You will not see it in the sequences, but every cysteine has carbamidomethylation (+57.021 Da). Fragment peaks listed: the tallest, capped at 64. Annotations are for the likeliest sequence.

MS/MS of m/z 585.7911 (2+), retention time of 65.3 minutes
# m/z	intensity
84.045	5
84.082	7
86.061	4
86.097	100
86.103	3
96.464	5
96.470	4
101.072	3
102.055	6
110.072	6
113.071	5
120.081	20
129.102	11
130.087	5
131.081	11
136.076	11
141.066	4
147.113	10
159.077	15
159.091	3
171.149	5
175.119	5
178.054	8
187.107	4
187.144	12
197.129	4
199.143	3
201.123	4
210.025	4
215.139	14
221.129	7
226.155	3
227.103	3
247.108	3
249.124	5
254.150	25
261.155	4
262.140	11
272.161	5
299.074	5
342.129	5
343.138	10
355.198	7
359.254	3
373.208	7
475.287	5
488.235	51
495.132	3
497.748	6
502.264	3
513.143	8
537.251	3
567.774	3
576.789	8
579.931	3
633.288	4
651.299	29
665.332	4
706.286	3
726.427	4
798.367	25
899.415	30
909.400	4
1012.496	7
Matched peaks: 86.097 [immonium L/I], 488.235 [y4], 899.415 [y7], 651.299 [y5], 798.367 [y6], 254.150 [b3-H2O], 120.081 [immonium F], 159.077 [b2], 215.139 [int. TL], 187.144 [int. TL-CO], 136.076 [immonium Y], 131.081 [a2], 129.102 [y1-H2O], 262.140 [y2], 147.113 [y1], 355.198 [b4-H2O], 1012.496 [y8], 221.129 [int. TF-CO], 84.082 [immonium K-NH3], 373.208 [b4], 102.055 [immonium E], 497.748 [y8-H2O^2], 342.129 [int. PED], 272.161 [b3], 84.045 [immonium E-H2O], 249.124 [int. TF], 130.087 [y1-NH3], 665.332 [b6-H2O], 633.288 [y5-H2O], 141.066 [b2-H2O], 197.129 [int. TL-H2O], 227.103 [int. PE], 502.264 [b5-H2O]
Ranked matches:
1. GTLTFYPEDK (secure)
Theoretical neutral mass: 1169.5605 Da
Precursor error: +6.1 ppm
Cleavages seen: 7 of 9
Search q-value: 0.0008
Order not fixed by the main ion series: G1-T2, P7-E8

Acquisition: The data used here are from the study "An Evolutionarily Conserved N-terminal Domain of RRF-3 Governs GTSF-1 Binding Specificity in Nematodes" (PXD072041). Species in the dataset: Caenorhabditis briggsae and Pristionchus pacificus. Sample details: material: whole animals (gravid adults); genotype: wild type; treatment: IgG control (rabbit IgG); time: adult; extract: immunoprecipitation. Digestion enzyme: trypsin. Acquired on Q Exactive Plus with HCD.